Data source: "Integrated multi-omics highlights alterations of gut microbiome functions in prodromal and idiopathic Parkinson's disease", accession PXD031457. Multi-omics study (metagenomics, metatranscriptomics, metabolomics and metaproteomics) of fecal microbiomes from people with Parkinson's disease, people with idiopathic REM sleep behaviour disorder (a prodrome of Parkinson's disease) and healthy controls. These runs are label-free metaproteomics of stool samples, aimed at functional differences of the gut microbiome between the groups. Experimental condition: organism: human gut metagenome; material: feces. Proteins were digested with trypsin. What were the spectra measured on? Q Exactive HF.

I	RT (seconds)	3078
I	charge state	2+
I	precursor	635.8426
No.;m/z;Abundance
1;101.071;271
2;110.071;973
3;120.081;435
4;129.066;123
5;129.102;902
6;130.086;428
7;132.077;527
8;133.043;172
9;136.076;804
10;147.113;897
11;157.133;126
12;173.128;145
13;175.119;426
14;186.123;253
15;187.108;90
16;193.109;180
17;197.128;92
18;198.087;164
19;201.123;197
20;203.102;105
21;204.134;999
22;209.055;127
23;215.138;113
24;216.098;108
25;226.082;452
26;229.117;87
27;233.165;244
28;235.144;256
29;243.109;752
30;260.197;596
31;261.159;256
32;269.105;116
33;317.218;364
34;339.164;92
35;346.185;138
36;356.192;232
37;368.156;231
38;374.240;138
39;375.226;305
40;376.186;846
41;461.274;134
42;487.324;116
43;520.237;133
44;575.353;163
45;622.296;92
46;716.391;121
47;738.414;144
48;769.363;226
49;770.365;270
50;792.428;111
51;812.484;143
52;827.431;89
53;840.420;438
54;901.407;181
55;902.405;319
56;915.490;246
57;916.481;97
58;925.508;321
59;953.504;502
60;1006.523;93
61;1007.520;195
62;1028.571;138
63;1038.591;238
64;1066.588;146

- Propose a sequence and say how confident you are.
  NQLAQNDLNIK (prob. 99%)

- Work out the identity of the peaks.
  101.07: Imm-Q, 129.10: y(1)-H2O, 130.09: y(1)-NH3, 147.11: y(1), 226.08: b(2)-NH3, 243.11: b(2), 260.20: y(2), 339.16: b(3)-NH3, 356.19: b(3), 374.24: y(3), 487.32: y(4), 716.39: y(6), 827.43: y(7)-NH3, 915.49: y(8), 1028.57: y(9)

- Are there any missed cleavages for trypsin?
  No missed sites.

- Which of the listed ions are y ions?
  y1, y2, y3, y4, y6, y8 and y9.

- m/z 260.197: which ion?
  The signal at m/z 260.197 is annotated y(2): the last 2 residues (IK), charge 1+.

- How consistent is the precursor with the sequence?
  Since the calculated m/z is 635.8411, the error works out to +2.3 ppm.